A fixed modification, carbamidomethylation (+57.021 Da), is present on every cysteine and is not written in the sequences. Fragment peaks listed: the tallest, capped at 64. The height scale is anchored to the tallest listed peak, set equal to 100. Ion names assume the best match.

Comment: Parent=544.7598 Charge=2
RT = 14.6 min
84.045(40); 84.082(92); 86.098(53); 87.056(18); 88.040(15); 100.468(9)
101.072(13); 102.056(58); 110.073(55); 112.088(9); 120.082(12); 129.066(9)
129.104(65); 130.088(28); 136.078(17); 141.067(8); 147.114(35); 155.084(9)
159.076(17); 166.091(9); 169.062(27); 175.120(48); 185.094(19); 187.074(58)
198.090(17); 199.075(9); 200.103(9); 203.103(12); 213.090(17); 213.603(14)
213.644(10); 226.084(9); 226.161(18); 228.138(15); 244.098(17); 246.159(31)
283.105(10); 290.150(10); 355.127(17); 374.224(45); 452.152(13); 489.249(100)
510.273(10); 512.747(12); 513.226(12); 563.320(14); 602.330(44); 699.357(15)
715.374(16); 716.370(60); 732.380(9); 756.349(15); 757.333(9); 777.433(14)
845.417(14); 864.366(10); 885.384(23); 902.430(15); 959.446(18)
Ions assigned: {"y1": 175.12, "y2": 246.16, "y3": 374.22, "y4": 489.25, "y5": 602.33, "y6": 716.37, "y7": 845.42, "y8": 902.43, "y9": 959.45, "b2": 187.07, "b3": 244.10, "y6-NH3": 699.36, "b2-H2O": 169.06, "b3-H2O": 226.08, "b4-H2O": 355.13, "a1": 102.06, "a2": 159.08, "int QA": 200.10, "int NL": 228.14, "E-H2O immonium": 84.05, "L/I immonium": 86.10, "N immonium": 87.06, "D immonium": 88.04, "Q immonium": 101.07, "R-NH3 immonium": 112.09}
Plausible peptides:
* EGGENLDQAR [99%]
Modified residues: none | Calculated mass: 1087.4894 Da | Intensity explained: 54% | Cleavages seen: 9 of 9 | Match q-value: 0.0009 | Protein's organism: Homo sapiens | Precursor neutral mass: 1087.505 Da | Peptide ends: one end was not made by the enzyme | Order not fixed by the main ion series: none

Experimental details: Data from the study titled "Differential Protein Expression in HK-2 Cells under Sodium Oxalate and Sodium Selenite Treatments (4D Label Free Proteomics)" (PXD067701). Taxon: Homo sapiens. Sample details: strain: HK-2; material: cells; treatment: sodium oxalate. The sample was digested using trypsin. Measured on Q Exactive (HCD).